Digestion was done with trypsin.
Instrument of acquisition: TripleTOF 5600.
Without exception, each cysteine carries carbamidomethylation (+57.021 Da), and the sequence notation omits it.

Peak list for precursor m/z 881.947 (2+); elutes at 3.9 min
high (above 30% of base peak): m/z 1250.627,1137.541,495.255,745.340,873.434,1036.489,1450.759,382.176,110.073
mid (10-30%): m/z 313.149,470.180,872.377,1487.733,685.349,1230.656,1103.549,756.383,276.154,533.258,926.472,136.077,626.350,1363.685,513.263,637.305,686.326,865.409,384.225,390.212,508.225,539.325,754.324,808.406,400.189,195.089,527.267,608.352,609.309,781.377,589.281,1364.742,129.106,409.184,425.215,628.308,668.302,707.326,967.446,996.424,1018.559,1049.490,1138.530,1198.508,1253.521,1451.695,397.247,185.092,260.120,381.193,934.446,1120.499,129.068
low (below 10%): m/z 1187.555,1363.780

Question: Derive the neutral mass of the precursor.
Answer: The calculation (m/z − 1.00728) × 2 returns 1761.879 Da.

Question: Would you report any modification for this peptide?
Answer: No.

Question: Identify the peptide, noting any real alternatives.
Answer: SPQSIITYKPDQEKE
Estimated probability: 99%

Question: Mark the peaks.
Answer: y2 (276.154) | y4 (533.258) | y6 (745.340) | y7 (873.434) | y8 (1036.489) | y9 (1137.541) | y10 (1250.627) | y11 (1363.685) | y12 (1450.759) | b2 (185.092) | b3 (313.149) | b4 (400.189) | b5 (513.263) | b6 (626.350) | b9 (1018.559) | b11 (1230.656) | b13 (1487.733) | b14(2+) (808.406) | y9-NH3 (1120.499) | y13-NH3(2+) (781.377) | b4-H2O (382.176) | b5-H2O (495.255) | b6-H2O (608.352) | Imm-Y (136.077)

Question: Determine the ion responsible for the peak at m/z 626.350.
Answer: The ion observed at m/z 626.350 is b6. It represents the first 6 residues (SPQSII), charge 1+.

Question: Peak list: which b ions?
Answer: b2, b3, b4, b5, b6, b9, b11, b13 and b14.

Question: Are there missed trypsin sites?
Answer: 1 altogether: after K14.